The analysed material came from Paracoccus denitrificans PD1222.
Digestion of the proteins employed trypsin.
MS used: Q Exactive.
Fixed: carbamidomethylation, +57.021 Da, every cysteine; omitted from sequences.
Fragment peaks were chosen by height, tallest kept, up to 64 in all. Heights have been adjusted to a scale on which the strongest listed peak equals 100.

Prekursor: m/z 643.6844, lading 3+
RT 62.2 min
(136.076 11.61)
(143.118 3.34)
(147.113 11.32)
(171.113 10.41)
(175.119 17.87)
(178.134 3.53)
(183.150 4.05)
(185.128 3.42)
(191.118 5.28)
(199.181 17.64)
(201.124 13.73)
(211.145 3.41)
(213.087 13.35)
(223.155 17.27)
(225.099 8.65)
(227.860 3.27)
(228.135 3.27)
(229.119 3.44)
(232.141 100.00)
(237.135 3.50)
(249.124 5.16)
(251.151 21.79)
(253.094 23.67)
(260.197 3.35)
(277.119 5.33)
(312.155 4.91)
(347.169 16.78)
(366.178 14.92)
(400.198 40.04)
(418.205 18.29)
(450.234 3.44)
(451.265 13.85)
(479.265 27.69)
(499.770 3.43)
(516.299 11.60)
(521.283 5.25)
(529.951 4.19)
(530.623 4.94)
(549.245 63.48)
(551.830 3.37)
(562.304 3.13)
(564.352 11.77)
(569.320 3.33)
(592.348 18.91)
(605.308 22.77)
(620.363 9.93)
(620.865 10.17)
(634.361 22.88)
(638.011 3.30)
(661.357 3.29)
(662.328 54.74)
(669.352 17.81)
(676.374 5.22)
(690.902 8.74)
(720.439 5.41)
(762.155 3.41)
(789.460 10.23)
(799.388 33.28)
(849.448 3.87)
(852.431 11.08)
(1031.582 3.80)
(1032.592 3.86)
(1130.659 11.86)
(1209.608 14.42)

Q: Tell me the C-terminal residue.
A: Arginine, R.

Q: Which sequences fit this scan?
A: LLDHIKPDVVHIMADGR
Probability: 0.99

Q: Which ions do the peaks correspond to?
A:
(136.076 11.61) ?
(143.118 3.34) ?
(147.113 11.32) ?
(171.113 10.41) ?
(175.119 17.87) y1
(178.134 3.53) ?
(183.150 4.05) ?
(185.128 3.42) ?
(191.118 5.28) ?
(199.181 17.64) a2
(201.124 13.73) int. LD-CO
(211.145 3.41) ?
(213.087 13.35) int. PD
(223.155 17.27) int. HI-CO
(225.099 8.65) int. DH-CO
(227.860 3.27) ?
(228.135 3.27) ?
(229.119 3.44) int. LD
(232.141 100.00) y2
(237.135 3.50) int. VH
(249.124 5.16) ?
(251.151 21.79) int. HI
(253.094 23.67) int. DH
(260.197 3.35) ?
(277.119 5.33) ?
(312.155 4.91) int. PDV
(347.169 16.78) y3
(366.178 14.92) int. LDH
(400.198 40.04) y7²⁺
(418.205 18.29) y4
(450.234 3.44) ?
(451.265 13.85) a4
(479.265 27.69) b4
(499.770 3.43) ?
(516.299 11.60) b9²⁺
(521.283 5.25) ?
(529.951 4.19) y14³⁺
(530.623 4.94) ?
(549.245 63.48) y5
(551.830 3.37) ?
(562.304 3.13) ?
(564.352 11.77) a5
(569.320 3.33) ?
(592.348 18.91) b5
(605.308 22.77) y11²⁺
(620.363 9.93) ?
(620.865 10.17) ?
(634.361 22.88) b11²⁺
(638.011 3.30) precursor-NH3³⁺
(661.357 3.29) ?
(662.328 54.74) y6
(669.352 17.81) y12²⁺
(676.374 5.22) ?
(690.902 8.74) b12²⁺
(720.439 5.41) b6
(762.155 3.41) ?
(789.460 10.23) ?
(799.388 33.28) y7
(849.448 3.87) b15²⁺
(852.431 11.08) ?
(1031.582 3.80) b9
(1032.592 3.86) b9+i
(1130.659 11.86) b10
(1209.608 14.42) y11